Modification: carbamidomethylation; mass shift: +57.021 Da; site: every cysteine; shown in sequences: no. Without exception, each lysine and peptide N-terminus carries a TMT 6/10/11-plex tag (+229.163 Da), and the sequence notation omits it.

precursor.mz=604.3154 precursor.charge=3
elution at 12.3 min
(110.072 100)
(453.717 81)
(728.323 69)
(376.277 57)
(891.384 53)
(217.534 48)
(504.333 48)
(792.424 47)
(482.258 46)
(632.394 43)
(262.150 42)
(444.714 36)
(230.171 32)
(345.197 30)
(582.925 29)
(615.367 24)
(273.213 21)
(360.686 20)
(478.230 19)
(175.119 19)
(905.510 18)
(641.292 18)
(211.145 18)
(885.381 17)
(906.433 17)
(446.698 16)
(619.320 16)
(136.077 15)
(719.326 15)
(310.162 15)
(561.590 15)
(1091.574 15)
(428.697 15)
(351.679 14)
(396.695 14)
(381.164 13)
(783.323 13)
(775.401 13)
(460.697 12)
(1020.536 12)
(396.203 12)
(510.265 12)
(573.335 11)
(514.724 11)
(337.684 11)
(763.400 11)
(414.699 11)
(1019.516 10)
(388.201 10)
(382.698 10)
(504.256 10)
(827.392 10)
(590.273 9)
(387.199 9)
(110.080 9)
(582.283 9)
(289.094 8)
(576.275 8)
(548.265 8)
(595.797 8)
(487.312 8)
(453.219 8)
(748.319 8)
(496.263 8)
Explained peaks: y1 376.28 | y2 504.33 | y3 632.39 | y4 792.42 | y5 905.51 | y6 1020.54 | y7 1091.57 | b1 345.20 | b2 482.26 | b3 619.32 | b3(2+) 310.16 | b4(2+) 360.69 | b5(2+) 396.20 | b6 906.43 | b6(2+) 453.72 | b7 1019.52 | b7(2+) 510.27 | b8(2+) 590.27 | y2-NH3 487.31 | y3-NH3 615.37 | y4-NH3 775.40 | y4-NH3(2+) 388.20 | b4-H2O(2+) 351.68 | b5-H2O(2+) 387.20 | b6-H2O(2+) 444.71 | immonium H 110.07 | intact tag 230.17
Sequence: DHHTADLCQQK (prob. 99%)
Mods: only the fixed ones
Molecular formula: C70[13C]8H125N21[15N]2O24S
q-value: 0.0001
From protein: Protein-glutamine gamma-glutamyltransferase 2 (Tgm2, Q9WVJ6)
Position in protein: 20-30
Taxon: Rattus norvegicus
Precursor neutral mass: 1809.924 Da
Stretches of unproven order: none

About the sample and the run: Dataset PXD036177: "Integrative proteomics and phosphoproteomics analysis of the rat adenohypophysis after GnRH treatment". The sample is from Rattus norvegicus. Recorded for this sample: material: adenohypophysis; multiplexed conditions: negative control and GnRH (gonadorelin) treated. Digestion enzyme: trypsin. Fragmentation by HCD; spectra measured on Q Exactive HF.